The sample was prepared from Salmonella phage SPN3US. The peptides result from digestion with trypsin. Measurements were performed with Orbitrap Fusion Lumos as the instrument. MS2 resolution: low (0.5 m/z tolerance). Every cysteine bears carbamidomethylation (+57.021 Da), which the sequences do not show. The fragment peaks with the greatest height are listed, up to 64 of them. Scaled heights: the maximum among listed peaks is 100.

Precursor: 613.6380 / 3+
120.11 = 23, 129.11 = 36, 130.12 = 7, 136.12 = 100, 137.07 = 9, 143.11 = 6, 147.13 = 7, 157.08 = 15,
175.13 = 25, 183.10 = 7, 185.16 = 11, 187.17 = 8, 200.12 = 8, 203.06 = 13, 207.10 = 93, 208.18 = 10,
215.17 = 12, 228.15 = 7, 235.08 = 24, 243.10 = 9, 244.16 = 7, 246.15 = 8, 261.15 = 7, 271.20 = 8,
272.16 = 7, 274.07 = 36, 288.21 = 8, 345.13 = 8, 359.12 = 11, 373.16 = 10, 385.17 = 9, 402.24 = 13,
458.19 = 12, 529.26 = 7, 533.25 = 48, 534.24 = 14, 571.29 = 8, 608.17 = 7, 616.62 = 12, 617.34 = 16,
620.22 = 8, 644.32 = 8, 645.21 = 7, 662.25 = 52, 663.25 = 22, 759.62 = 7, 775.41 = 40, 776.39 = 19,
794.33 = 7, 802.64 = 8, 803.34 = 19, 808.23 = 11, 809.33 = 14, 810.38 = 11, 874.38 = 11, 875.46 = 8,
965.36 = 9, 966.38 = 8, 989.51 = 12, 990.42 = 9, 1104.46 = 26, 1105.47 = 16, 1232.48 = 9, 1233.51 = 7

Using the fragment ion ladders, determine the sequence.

The precursor at m/z 613.6380, charge 3+, has a neutral mass of 1837.892 Da.

For the y series, read from the C-terminus and start from water plus a proton (19.018):
y1 175.13: +156.11 = R
y2 288.21: +113.08 = L/I
y3 402.24: +114.03 = N
y4 533.25: +131.01 = M
y5 662.25: +129.00 = E
y6 775.41: +113.16 = L/I
y7 874.38: +98.97 = V
y8 989.51: +115.13 = D
y9 1104.46: +114.95 = D
y10 1232.48: +128.02 = K/Q
MH+ minus the last y ion: 606.42 = an unread stretch

b ions read from the N-terminal end; the starting point is a proton (1.007):
b2 235.08: +234.07 = a gap (could be A + Y, or F + S, or H + P, or M(+15.99) + S, in either order)
b? 965.36: +730.28 = an unread stretch

The complement of y 1232.48 lies 372.35 from b 235.08: perhaps W + W

The steps fix [gap 234.07][gap 372.35](K/Q)DDVLEMNLR, where a mass stands for residues that they leave open. L stands for leucine or isoleucine, which have the same mass.

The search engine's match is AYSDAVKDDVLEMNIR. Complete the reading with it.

234.07 = AY (calculated 234.100)
372.35 = SDAV (calculated 372.164)
The whole peptide comes to 1837.888 Da, against 1837.892 measured.

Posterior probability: 99%
Identified fragments:
- 175.13: y1+
- 288.21: y2+
- 402.24: y3+
- 533.25: y4+
- 662.25: y5+
- 775.41: y6+
- 874.38: y7+
- 989.51: y8+
- 1104.46: y9+
- 1232.48: y10+
- 616.62: y10++
- 759.62: y13++
- 803.34: y14++
- 235.08: b2+
- 965.36: b9+
- 157.08: y1-H2O+
- 271.20: y2-NH3+
- 385.17: y3-NH3+
- 644.32: y5-H2O+
- 207.10: a2+
- 136.12: imm Y
- 534.24: y4+ iso1
- 663.25: y5+ iso1
- 990.42: y8+ iso1
- 1105.47: y9+ iso1
- 1233.51: y10+ iso1